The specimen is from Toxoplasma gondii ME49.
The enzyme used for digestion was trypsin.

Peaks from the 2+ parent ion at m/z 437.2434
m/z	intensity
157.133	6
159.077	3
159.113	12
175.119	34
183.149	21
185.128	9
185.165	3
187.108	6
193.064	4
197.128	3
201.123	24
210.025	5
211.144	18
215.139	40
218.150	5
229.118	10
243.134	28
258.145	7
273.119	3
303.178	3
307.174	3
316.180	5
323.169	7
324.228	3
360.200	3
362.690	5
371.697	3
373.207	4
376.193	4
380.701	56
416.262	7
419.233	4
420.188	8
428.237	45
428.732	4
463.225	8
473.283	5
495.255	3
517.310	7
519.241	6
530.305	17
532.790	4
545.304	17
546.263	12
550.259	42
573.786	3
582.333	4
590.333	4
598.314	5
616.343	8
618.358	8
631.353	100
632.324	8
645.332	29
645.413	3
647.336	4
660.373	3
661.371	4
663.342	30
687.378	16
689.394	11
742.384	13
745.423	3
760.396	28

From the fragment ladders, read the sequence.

Precursor m/z 437.2434 at 2+ works out to 872.472 Da neutral mass.

Series: y; read from: C-terminus; start: water plus a proton (19.018):
y1 175.119: +156.101 = R
y? 376.193: +201.074 = a gap that could be N + S
y? 463.225: +87.032 = S
y? 550.259: +87.034 = S
y? 663.342: +113.083 = L/I
y? 760.396: +97.054 = P
The last y ion falls 113.08 short of MH+, which corresponds to L/I

Here is the b series, read from the N-terminus and starting from a proton (1.007):
b2 211.144: +210.137 = a gap that could be L/I + P
b3 324.228: +113.084 = L/I

That gives LPLSS{201.074}R; these steps do not settle the rest. I and L are not distinguished.

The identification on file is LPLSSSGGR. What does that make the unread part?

201.074: SGG, 201.075 by calculation
Whole peptide: calculated 872.472 Da, measured 872.472.

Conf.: 95%
Peak annotations: y1 175.119, a2 183.149, internal LS 201.123, b2 211.144, y7-H2O++ 323.169, b3 324.228, y8-H2O++ 371.697, y4 376.193, y8++ 380.701, parent-H2O++ 428.237, parent-NH3++ 428.732, y5 463.225, y6 550.259, y7-H2O 645.332, y7 663.342, y8-H2O 742.384, y8 760.396
Further peaks fit a co-eluting peptide: LETGGLQR, 2+, precursor 437.24. Ions: b2 243.134, y2 303.178, y3 416.262, y4 473.283, y5 530.305, y6 631.353